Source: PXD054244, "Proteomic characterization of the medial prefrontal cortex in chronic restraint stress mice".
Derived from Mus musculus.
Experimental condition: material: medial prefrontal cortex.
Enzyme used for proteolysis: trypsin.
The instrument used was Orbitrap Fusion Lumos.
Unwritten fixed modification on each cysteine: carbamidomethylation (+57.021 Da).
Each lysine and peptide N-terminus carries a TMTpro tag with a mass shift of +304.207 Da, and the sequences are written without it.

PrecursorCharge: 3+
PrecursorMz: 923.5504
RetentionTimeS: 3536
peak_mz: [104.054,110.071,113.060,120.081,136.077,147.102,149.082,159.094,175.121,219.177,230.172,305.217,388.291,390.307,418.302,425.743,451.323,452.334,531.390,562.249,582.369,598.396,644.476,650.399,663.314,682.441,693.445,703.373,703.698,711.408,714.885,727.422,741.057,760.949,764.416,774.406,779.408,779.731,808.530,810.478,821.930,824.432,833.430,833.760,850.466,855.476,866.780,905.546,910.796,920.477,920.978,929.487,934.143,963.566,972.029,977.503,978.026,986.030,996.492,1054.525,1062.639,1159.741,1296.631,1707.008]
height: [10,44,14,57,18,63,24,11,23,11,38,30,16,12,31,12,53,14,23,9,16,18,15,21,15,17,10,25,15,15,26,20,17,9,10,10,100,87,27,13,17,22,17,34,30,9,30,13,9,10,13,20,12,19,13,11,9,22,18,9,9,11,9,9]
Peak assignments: 104.054: immonium M, 136.077: immonium Y, 175.121: y1, 305.217: intact tag, 650.399: b3, 693.445: y9²⁺, 727.422: y6, 850.466: b5, 963.566: b6, 1062.639: b7, 1159.741: y7, 1707.008: y12
Peptide call: TLMEALVASYLIKPEVQVR (strong, 90%)
Mods: only the fixed ones; Elemental formula: C114[13C]14H216N26[15N]4O34S; Calculated mass: 2767.6167 Da; Precursor mass error: +4.6 ppm; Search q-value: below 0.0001; Source protein: Proteasome adapter and scaffold protein ECM29 (Ecpas, Q6PDI5); Order not fixed by the main ion series: T1-M3, E4-A5, A8-Y10, P14-V18